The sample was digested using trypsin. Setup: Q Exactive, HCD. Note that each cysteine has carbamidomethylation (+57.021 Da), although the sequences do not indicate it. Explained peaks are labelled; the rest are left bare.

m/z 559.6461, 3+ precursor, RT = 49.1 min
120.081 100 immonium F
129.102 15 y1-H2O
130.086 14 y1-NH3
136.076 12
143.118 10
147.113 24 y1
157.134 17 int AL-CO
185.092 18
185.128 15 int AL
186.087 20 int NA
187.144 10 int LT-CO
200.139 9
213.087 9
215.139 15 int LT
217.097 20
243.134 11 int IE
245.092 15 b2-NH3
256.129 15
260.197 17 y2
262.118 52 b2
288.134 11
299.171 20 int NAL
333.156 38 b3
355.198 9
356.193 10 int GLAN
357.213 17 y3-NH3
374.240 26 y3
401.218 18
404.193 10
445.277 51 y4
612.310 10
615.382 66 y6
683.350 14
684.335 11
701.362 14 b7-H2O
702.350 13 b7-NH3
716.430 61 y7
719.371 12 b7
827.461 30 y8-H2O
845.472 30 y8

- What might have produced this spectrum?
  * FNALTTAIETGLANIK	0.99

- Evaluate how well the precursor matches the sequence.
  That is an error of +1.2 ppm, since the calculated m/z is 559.6454.

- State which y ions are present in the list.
  y1, y2, y3, y4, y6, y7 and y8.

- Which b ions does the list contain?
  b2, b3 and b7.

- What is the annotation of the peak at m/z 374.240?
  The peak at m/z 374.240 is the ion y3, which here means the last 3 residues (NIK), charge 1+.